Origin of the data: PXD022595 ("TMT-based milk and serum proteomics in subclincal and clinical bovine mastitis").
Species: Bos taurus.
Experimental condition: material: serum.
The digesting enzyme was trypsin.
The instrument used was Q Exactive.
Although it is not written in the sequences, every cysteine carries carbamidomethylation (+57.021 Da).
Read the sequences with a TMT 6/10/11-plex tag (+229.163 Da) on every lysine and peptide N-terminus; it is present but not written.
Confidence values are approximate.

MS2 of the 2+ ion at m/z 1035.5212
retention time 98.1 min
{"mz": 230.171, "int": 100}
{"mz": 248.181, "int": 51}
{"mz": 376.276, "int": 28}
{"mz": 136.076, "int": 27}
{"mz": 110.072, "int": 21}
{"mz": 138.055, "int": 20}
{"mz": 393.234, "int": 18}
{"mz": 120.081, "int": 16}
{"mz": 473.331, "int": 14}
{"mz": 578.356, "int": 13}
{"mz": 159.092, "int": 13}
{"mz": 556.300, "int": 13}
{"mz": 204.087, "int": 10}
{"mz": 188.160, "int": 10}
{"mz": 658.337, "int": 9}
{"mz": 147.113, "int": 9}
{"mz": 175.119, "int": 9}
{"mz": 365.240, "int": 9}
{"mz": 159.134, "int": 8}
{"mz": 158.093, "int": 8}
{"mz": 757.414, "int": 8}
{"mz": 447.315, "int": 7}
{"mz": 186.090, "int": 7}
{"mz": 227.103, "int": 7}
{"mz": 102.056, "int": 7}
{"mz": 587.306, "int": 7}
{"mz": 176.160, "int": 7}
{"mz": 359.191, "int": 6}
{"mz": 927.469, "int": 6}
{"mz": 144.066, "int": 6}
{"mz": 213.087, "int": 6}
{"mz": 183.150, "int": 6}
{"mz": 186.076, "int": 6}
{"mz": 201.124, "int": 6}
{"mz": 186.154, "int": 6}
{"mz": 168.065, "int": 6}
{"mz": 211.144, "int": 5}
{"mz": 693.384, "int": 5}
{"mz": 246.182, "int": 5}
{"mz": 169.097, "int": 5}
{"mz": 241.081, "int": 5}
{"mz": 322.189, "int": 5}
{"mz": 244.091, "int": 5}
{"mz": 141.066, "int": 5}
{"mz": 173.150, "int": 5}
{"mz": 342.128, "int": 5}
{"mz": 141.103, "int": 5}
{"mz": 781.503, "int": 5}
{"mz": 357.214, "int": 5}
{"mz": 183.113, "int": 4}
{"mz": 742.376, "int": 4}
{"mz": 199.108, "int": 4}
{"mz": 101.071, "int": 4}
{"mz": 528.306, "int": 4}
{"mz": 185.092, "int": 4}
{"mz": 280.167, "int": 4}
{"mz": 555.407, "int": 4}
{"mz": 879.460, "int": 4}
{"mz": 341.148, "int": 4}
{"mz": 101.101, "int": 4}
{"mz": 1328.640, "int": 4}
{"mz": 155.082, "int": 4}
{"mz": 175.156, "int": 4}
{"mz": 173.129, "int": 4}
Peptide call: YYWGGAYTWDMAK - firm
Elemental formula: C94[13C]8H138N18[15N]2O24S
Calculated mass: 2069.0123 Da
Intensity explained: 40%
Cleavages seen: 9 of 12
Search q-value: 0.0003
Measured neutral mass: 2069.028 Da
Stretches of unproven order: G4-A6, Y7-T8
Labelled peaks:
ion	m/z
y1+	376.28
y2+	447.32
y3+	578.36
y4+	693.38
y5+	879.46
y10+	1328.64
b1+	393.23
b2+	556.30
b3+	742.38
b6+	927.47
a1+	365.24
a2+	528.31
immonium Y	136.08
immonium W	159.09
whole tag	230.17